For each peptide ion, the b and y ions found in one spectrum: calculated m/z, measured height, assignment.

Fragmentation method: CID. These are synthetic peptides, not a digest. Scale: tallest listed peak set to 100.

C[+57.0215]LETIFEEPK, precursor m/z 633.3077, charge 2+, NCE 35
244.166 14 y2
274.122 30 b2
325.163 1 y5++
373.208 12 y3
403.165 38 b3
496.750 2 y8++
502.251 18 y4
504.212 14 b4
553.292 2 y9++
617.296 20 b5
649.319 81 y5
762.403 32 y6
764.365 6 b6
863.451 62 y7
893.407 9 b7
992.494 100 y8
1022.450 11 b8
1105.578 2 y9
1119.503 4 b9

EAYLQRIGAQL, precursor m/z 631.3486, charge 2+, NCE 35
201.087 2 b2
260.160 7 y2
331.198 5 y3
364.150 7 b3
388.219 10 y4
449.777 6 y8++
466.253 15 b8++
477.234 6 b4
501.303 26 y5
531.309 14 y9++
565.801 100 b10++
566.827 25 y10++
605.293 8 b5
657.404 25 y6
761.394 16 b6
785.463 26 y7
874.478 29 b7
898.547 12 y8
931.500 19 b8
1002.537 14 b9
1061.610 4 y9
1130.595 1 b10

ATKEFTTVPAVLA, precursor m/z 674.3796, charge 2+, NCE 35
203.139 3 y2
302.207 3 y3
373.245 2 y4
430.230 1 b4
470.297 84 y5
488.261 1 b9++
523.779 3 b10++
569.366 15 y6
573.314 22 b11++
577.298 5 b5
588.337 2 y11++
629.856 38 b12++
638.861 3 y12++
771.461 5 y8
779.393 16 b7
878.462 100 b8
918.529 2 y9
975.515 4 b9
1046.552 6 b10
1047.572 4 y10
1145.620 25 b11

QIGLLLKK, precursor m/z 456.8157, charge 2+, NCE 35
147.113 23 y1
242.150 29 b2
275.208 11 y2
299.171 4 b3
336.244 10 y6++
383.763 5 b7++
388.292 13 y3
392.786 3 y7++
412.255 4 b4
501.376 28 y4
525.340 3 b5
614.460 6 y5
638.424 9 b6
671.481 100 y6
766.519 16 b7
784.565 8 y7

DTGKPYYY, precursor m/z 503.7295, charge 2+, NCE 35
182.081 46 y1
217.082 19 b2
345.145 18 y2
402.198 10 b4
413.193 12 b7++
446.216 8 y7++
605.261 21 y4
662.314 18 b6
733.356 3 y5
790.377 59 y6
825.378 100 b7

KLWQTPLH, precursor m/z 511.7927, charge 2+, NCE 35
156.077 44 y1
242.186 14 b2
269.161 9 y2
298.164 4 y5++
329.190 1 b5++
366.214 45 y3
391.203 3 y6++
428.266 13 b3
434.258 1 b7++
447.745 5 y7++
467.261 44 y4
556.324 5 b4
595.320 14 y5
657.372 17 b5
754.425 3 b6
781.399 96 y6
867.509 100 b7
894.483 57 y7

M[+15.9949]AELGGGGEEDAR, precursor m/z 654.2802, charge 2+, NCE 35
219.080 18 b2
246.156 12 y2
338.648 2 y6++
348.122 37 b3
361.183 5 y3
395.670 2 y8++
424.181 2 y9++
461.206 20 b4
480.723 7 y10++
490.226 9 y4
518.228 16 b5
545.244 7 y11++
575.249 9 b6
580.763 6 y12++
619.268 16 y5
632.271 35 b7
676.290 12 y6
689.292 3 b8
733.311 19 y7
790.333 40 y8
818.335 6 b9
847.354 100 y9
947.378 4 b10
960.438 59 y10
1062.404 16 b11
1089.481 15 y11
1133.442 5 b12
1160.518 6 y12

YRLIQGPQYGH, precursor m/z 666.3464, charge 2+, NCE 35
213.098 15 y2
320.172 15 b2
376.162 29 y3
414.740 3 b7++
433.256 7 b3
478.769 2 b8++
504.220 4 y4
546.340 64 b4
560.301 3 b9++
584.815 6 y10++
588.812 6 b10++
601.273 25 y5
658.294 69 y6
674.398 65 b5
731.420 29 b6
786.353 8 y7
828.473 5 b7
899.437 9 y8
956.531 62 b8
1012.521 18 y9
1119.595 57 b9
1176.616 100 b10

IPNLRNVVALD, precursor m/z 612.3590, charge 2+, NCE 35
211.144 2 b2
247.129 10 y2
297.690 2 b5++
318.166 6 y3
325.187 4 b3
354.711 3 b6++
404.245 3 b7++
417.234 5 y4
438.271 2 b4
453.780 6 b8++
489.298 100 b9++
507.291 3 y9++
516.303 3 y5
545.840 51 b10++
555.817 42 y10++
594.372 36 b5
630.346 2 y6
708.415 5 b6
786.447 5 y7
807.484 14 b7
899.531 2 y8
906.552 35 b8
977.589 48 b9
1013.574 5 y9
1110.627 3 y10

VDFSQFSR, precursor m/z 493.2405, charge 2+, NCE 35
175.119 10 y1
215.103 37 b2
262.151 18 y2
362.171 15 b3
386.193 48 y6++
409.219 39 y3
443.706 5 y7++
449.203 10 b4
537.278 32 y4
577.262 12 b5
624.310 54 y5
724.330 6 b6
771.378 100 y6
811.362 7 b7
886.405 14 y7